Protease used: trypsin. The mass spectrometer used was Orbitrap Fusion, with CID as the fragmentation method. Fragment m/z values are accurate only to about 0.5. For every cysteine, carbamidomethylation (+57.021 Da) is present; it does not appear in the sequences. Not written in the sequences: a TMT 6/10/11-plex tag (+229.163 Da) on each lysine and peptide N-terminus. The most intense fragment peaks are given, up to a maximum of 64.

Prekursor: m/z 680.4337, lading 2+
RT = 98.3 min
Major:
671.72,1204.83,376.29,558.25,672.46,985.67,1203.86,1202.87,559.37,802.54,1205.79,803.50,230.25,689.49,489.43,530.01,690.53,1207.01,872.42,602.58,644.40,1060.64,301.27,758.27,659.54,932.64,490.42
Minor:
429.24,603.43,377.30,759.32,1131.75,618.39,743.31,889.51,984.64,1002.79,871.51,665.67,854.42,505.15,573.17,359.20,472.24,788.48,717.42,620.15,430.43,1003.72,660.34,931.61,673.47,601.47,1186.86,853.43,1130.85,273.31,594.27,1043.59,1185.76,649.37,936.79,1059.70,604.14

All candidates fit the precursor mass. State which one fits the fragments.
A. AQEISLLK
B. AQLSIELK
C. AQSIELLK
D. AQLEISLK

AQEISLLK (A). b and y ions matched in the spectrum: 15 for A, 10 for B, 11 for C and 11 for D.

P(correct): 0.99
Assigned peaks: y1 at 376.29, y2 at 489.43, y3 at 602.58, y4 at 689.49, y5 at 802.54, y6 at 931.61, y7 at 1059.70, b1 at 301.27, b2 at 429.24, b3 at 558.25, b5 at 758.27, b6 at 871.51, b7 at 984.64, y1-NH3 at 359.20, b6-H2O at 853.43, b6-NH3 at 854.42, a1 at 273.31, prec-H2O 2+ at 671.72, y1 13C at 377.30